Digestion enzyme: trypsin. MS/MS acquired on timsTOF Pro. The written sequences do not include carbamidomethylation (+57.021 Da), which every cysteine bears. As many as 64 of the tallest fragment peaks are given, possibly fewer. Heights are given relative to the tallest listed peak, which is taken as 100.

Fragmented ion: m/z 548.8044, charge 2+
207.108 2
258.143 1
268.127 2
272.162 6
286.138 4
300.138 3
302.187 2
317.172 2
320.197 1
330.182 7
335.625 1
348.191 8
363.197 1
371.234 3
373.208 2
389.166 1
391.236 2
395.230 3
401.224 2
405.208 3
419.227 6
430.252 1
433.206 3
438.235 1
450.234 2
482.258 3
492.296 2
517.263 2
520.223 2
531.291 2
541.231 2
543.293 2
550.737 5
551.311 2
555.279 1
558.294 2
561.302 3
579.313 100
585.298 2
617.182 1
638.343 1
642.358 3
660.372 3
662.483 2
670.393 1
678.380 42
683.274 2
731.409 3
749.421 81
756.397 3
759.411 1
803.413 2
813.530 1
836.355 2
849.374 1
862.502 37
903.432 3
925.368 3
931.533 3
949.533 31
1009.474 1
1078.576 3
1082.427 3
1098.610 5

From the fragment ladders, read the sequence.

From precursor m/z 548.8044 and charge 2+, the neutral mass comes to 1095.594 Da.

y ions: C-terminus first, starting mass water plus a proton (19.018):
y 395.230: +376.212 = a gap (residues unknown)
y 482.258: +87.028 = S
y 579.313: +97.055 = P
y 678.380: +99.067 = V
y 749.421: +71.041 = A
y 862.502: +113.081 = L/I
y 949.533: +87.031 = S
The whole peptide (MH+) lies 147.07 above the last y ion, matching F

In the b series, reading runs from the N-terminus and begins at a proton (1.007):
b 348.191: +347.184 = a gap (residues unknown)
b 419.227: +71.036 = A

The steps fix FSLAVPS[gap 376.212], where a mass stands for residues that they leave open. Each L may be isoleucine.

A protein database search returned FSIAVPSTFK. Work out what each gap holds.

376.212 = TFK (calculated 376.211)
Peptide mass: 1095.596 Da (calculated).

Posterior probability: 0.99
Peak labels: y3 at 395.230, y4 at 482.258, y5 at 579.313, y6 at 678.380, y7 at 749.421, y8 at 862.502, y9 at 949.533, b3 at 348.191, b4 at 419.227, y5-H2O at 561.302, y6-H2O at 660.372, y7-H2O at 731.409, b3-H2O at 330.182, a3 at 320.197, a4 at 391.236, internal PST-H2O at 268.127, internal SIA at 272.162, internal PST at 286.138, internal PSTF at 433.206